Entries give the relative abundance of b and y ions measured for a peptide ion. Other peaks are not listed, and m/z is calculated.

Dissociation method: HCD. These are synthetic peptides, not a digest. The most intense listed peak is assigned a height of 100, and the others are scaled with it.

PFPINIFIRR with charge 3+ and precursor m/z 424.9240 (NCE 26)
175.119 (3) [y1] | 245.128 (7) [b2] | 409.753 (2) [y6++] | 466.295 (3) [y7++] | 514.822 (100) [y8++] | 588.356 (15) [y9++]

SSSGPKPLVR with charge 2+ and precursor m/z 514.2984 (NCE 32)
175.071 (17) [b2] | 175.119 (40) [y1] | 274.187 (4) [y2] | 306.713 (2) [y5++] | 319.125 (3) [b4] | 355.240 (17) [y6++] | 383.750 (52) [y7++] | 387.271 (3) [y3] | 427.266 (100) [y8++] | 470.782 (43) [y9++]
484.324 (85) [y4] | 544.273 (3) [b6] | 612.419 (8) [y5] | 641.325 (1) [b7] | 709.472 (34) [y6] | 754.409 (8) [b8] | 766.493 (23) [y7] | 853.525 (25) [y8]

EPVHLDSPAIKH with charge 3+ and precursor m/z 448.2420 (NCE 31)
156.077 (100) [y1] | 199.132 (2) [y3++] | 283.176 (62) [y5++] | 284.172 (21) [y2] | 326.692 (21) [y6++] | 384.206 (2) [y7++] | 397.256 (20) [y3] | 440.748 (3) [y8++] | 468.293 (36) [y4] | 509.277 (12) [y9++]
558.812 (4) [y10++] | 565.346 (26) [y5] | 594.325 (2) [b11++] | 652.378 (4) [y6] | 691.341 (1) [b6] | 767.405 (4) [y7] | 778.373 (1) [b7] | 880.489 (2) [y8]

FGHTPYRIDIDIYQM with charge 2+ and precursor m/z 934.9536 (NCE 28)
150.058 (3) [y1] | 278.117 (33) [y2] | 342.156 (25) [b3] | 441.180 (23) [y3] | 443.204 (37) [b4] | 544.270 (5) [b9++] | 658.325 (100) [b11++] | 714.867 (71) [b12++] | 796.399 (45) [b13++] | 832.909 (9) [y13++]
860.428 (58) [b14++] | 1087.532 (16) [b9] | 1200.616 (12) [b10] | 1315.643 (39) [b11] | 1426.703 (37) [y11] | 1428.727 (42) [b12] | 1527.751 (13) [y12] | 1591.790 (28) [b13]

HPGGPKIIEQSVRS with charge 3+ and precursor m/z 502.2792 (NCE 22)
235.119 (40) [b2] | 635.859 (60) [y12++] | 684.386 (100) [y13++] | 705.353 (20) [y6]

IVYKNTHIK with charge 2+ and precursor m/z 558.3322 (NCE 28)
147.113 (21) [y1] | 213.160 (40) [b2] | 260.197 (17) [y2] | 370.724 (8) [y6++] | 397.256 (6) [y3] | 428.737 (16) [b7++] | 452.256 (51) [y7++] | 485.279 (17) [b8++] | 501.790 (27) [y8++] | 612.346 (22) [y5]
740.441 (25) [y6] | 856.468 (22) [b7] | 903.505 (100) [y7] | 969.552 (16) [b8] | 1002.573 (11) [y8]